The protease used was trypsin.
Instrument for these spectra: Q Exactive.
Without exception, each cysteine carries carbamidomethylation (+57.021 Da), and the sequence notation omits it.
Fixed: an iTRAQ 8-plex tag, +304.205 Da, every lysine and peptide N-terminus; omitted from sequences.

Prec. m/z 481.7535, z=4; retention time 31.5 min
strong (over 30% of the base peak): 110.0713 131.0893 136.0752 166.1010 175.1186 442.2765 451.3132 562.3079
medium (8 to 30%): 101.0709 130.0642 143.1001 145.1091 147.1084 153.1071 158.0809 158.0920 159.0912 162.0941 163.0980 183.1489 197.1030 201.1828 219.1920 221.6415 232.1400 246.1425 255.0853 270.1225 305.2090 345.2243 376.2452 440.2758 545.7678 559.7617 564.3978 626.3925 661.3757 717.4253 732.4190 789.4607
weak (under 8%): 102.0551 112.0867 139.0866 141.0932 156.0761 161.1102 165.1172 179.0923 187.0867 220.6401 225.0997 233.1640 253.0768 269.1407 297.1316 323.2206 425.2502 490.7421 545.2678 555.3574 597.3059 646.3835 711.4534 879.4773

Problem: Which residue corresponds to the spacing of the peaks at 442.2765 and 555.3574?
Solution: That is a gap of 113.0809, so it matches leucine or isoleucine (L/I) (residue mass 113.0841).

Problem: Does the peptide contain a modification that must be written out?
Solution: No, nothing to report.

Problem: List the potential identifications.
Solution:
  QWYESHYALPLGR | very high, 99%

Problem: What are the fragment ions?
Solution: {"175.1186": "y1", "232.1400": "y2", "345.2243": "y3", "442.2765": "y4", "221.6415": "y4^2", "555.3574": "y5", "626.3925": "y6", "789.4607": "y7", "158.0920": "y1-NH3", "425.2502": "y4-NH3", "559.7617": "b6-NH3^2", "101.0709": "Imm-Q", "102.0551": "Imm-E", "110.0713": "Imm-H", "112.0867": "Imm-R-NH3", "136.0752": "Imm-Y", "159.0912": "Imm-W"}

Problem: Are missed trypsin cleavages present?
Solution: Zero.

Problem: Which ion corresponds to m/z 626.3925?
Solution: m/z 626.3925 is y6: the last 6 residues (ALPLGR), charge 1+.

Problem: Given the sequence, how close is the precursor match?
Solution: The calculated value is m/z 481.7559, and the resulting error is -5.0 ppm.